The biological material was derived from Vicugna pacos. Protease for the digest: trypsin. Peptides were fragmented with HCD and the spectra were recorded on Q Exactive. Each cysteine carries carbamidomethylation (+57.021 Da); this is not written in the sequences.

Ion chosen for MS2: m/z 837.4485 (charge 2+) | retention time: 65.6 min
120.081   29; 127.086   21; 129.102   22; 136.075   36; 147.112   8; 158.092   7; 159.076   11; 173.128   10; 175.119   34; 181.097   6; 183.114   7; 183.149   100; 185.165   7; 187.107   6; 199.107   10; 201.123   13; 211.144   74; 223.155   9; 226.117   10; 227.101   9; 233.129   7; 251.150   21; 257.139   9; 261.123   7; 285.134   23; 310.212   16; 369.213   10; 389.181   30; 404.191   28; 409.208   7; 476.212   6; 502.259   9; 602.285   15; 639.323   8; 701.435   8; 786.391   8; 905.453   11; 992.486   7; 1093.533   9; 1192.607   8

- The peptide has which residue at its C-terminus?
  T, that is, threonine.

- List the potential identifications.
  TGIPIVTSPYQIHFT (prob. 0.99)

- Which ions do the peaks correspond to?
  136.075 -> immonium Y; 389.181 -> internal PYQ; 120.081 -> immonium F; 404.191 -> y3; 310.212 -> internal PIV; 905.453 -> y7; 159.076 -> b2; 369.213 -> b4; 1093.533 -> y9; 639.323 -> internal PYQIH; 786.391 -> internal PYQIHF; 1192.607 -> y10; 992.486 -> y8; 476.212 -> internal SPYQ

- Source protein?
  Complement C3 (C3, Q2UVX4, Bos taurus), residues 343 to 357; it is shared, with other genes numbering 1.

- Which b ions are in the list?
  b2 and b4.